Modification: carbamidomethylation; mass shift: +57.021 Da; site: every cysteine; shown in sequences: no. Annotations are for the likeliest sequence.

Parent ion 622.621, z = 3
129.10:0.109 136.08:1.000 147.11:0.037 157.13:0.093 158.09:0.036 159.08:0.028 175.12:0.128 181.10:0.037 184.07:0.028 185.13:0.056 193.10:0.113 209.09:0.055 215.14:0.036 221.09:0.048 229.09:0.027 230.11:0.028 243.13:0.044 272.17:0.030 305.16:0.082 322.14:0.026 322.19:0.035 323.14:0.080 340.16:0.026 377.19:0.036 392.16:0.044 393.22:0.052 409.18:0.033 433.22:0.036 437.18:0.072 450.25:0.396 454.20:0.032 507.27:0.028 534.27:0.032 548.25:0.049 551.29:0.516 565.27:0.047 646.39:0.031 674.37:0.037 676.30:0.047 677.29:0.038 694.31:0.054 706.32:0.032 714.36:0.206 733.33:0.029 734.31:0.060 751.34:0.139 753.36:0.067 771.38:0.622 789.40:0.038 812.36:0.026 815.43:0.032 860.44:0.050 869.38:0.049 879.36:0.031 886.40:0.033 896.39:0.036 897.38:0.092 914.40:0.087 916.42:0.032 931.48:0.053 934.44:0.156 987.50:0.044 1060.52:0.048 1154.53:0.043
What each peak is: 175.12 y1 +R, 322.19 y2 +F, 393.22 y3 +A, 450.25 y4 +G, 551.29 y5 +T, 714.36 y6 +Y, 771.38 y7 +G, 934.44 y8 +Y, 1154.53 y10 +GY, 548.25 b9^2, 158.09 y1-NH3, 305.16 y2-NH3, 433.22 y4-NH3, 534.27 y5-NH3, 753.36 y7-H2O, 377.19 y7-H2O^2, 209.09 b2-H2O, 323.14 b3-H2O, 437.18 b4-H2O, 565.27 b5-H2O, 694.31 b6-H2O, 751.34 b7-H2O, 914.40 b8-H2O, 159.08 int(TG), 193.10 int(GY-CO), 221.09 int(GY), 229.09 int(NN), 230.11 int(TGA), 322.14 int(GYT), 136.08 Imm-Y
Candidates: {"EPNNKEGYYGYTGAFR": 0.99}
Elemental formula: C84H116N22O27
Calculated monoisotopic mass: 1864.8380 Da
Bonds covered: 9 of 15
Protein's organism: Homo sapiens
Observed mass: 1864.841 Da
Stretches of unproven order: E1-E6, G7-Y8

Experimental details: This one is from Homo sapiens. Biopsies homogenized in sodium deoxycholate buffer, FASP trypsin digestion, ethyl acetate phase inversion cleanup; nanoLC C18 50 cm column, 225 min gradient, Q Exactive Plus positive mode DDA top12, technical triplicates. Sample conditions: material: colon mucosa biopsy (sigmoid); clinical group: ulcerative colitis (non-inflamed tissue); method: nanoLC C18, Q Exactive Plus, positive DDA, label-free. Note that fragmentation was by HCD.